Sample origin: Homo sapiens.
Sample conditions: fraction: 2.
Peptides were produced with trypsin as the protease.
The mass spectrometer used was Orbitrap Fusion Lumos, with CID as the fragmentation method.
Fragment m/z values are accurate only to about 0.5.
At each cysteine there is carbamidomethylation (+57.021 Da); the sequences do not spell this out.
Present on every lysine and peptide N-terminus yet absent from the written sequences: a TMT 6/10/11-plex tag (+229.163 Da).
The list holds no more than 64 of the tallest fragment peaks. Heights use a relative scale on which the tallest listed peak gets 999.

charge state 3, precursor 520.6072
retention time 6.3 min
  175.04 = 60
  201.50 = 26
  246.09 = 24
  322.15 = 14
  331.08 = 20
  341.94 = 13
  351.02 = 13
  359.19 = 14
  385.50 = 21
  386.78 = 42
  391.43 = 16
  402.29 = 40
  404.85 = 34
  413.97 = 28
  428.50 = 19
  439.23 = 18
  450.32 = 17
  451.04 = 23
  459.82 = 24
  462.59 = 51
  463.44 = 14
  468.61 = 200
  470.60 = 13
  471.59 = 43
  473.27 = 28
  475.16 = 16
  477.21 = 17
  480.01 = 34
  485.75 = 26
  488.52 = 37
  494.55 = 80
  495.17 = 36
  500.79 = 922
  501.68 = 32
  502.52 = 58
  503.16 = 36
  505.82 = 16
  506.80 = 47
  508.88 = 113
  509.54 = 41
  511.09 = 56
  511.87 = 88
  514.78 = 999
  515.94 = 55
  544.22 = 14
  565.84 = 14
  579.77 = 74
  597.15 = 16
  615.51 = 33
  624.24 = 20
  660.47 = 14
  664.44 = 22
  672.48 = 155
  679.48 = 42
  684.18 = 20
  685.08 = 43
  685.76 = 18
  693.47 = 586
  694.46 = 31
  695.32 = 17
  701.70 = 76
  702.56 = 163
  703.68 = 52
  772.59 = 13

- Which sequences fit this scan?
  ERQEQEEARR, very high, 99%

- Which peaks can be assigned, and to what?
  * 175.04 = y(1)
* 402.29 = y(3)
* 579.77 = b(7) 2+
* 693.47 = b(9) 2+
* 514.78 = precursor-H2O 3+

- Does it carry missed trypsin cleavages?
  No cut occurred after R2 and R9, so the count is 2.